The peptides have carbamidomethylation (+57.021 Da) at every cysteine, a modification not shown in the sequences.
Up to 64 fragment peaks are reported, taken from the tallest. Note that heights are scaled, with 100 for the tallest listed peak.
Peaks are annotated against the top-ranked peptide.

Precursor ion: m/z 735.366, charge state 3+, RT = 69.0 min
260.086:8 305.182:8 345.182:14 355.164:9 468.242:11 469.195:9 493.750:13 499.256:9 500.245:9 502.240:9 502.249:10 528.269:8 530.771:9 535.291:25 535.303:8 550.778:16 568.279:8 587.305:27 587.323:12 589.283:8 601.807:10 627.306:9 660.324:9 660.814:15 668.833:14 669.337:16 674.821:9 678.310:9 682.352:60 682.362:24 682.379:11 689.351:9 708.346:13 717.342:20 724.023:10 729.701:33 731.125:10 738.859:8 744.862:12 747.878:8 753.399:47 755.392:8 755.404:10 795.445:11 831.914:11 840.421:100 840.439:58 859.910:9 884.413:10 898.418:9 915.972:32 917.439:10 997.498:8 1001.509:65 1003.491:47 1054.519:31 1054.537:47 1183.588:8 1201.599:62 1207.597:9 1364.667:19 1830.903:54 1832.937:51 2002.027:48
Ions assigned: 260.09 b3, 305.18 y3, 355.16 b4-18, 468.24 b5-18, 499.26 b10^2, 502.25 y9^2, 535.29 y5, 682.36 y6, 689.35 y13^2, 717.34 b14-18^2, 729.70 parent-17^3, 753.40 y7, 840.42 y8, 859.91 y16^2, 884.41 b9, 997.50 b10, 1001.51 y19^2, 1003.49 y9, 1054.54 b11, 1183.59 b12-18, 1201.60 b12, 1207.60 y11, 1364.67 b13, 2002.03 y19
Top hit: DSGIIGHFGLGFYSAFMVASK
Assignment confidence: 0.99
PTMs: none
Molecular formula: C103H150N24O28S
Calculated monoisotopic mass: 2203.0772 Da
Intensity explained: 49%
Bond coverage: 13 of 20
Organism: Chryseobacterium nematophagum
Observed mass: 2203.076 Da
Order not shown by the fragments: D1-S2, G6-F8, M17-V18, A19-K21

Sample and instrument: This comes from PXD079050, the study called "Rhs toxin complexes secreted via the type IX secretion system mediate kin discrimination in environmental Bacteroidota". The sample was prepared from Chryseobacterium nematophagum. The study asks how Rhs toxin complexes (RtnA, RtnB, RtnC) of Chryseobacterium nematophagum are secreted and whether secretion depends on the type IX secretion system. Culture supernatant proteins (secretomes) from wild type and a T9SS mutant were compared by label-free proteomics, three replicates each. Conditions of this sample: material: culture supernatant (secreted proteins); genotype: wild type; time: overnight culture; extract: TCA precipitation. Enzyme: trypsin. Instrument = timsTOF HT.